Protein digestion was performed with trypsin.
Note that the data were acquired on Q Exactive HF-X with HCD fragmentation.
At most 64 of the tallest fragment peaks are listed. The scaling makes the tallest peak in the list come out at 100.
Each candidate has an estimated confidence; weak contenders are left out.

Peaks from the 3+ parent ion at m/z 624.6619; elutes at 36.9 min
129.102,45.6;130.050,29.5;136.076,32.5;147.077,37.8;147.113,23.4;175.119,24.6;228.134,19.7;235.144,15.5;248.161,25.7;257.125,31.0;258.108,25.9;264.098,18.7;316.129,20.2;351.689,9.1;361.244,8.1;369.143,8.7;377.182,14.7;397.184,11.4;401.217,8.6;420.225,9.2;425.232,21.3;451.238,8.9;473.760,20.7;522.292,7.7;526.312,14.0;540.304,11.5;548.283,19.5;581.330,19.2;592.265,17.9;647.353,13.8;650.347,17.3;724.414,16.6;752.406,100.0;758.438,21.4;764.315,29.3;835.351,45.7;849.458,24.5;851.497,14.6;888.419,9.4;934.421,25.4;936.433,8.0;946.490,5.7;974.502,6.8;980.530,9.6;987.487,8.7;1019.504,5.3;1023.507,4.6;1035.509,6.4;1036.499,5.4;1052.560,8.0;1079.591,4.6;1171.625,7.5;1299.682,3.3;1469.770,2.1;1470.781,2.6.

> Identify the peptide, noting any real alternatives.
LANRAPEPPPQQVAQQQ
Assignment confidence: 0.99

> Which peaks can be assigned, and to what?
mz,ion
752.406,b7
147.077,y1
257.125,y2-H2O
130.050,y1-NH3
258.108,y2-NH3
849.458,b8
425.232,b8 2+
473.760,b9 2+
548.283,internal PPPQQ
650.347,b12 2+
724.414,a7
526.312,b5
647.353,internal PPPQQV
420.225,internal PPPQ
522.292,b10 2+
1171.625,b11
1299.682,b12
1470.781,b14 iso1
1469.770,b14

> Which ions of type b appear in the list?
b5, b7, b8, b9, b10, b11, b12 and b14.

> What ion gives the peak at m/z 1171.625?
The m/z 1171.625 peak is b11, meaning the first 11 residues (LANRAPEPPPQ), charge 1+.

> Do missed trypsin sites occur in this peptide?
1: after R4.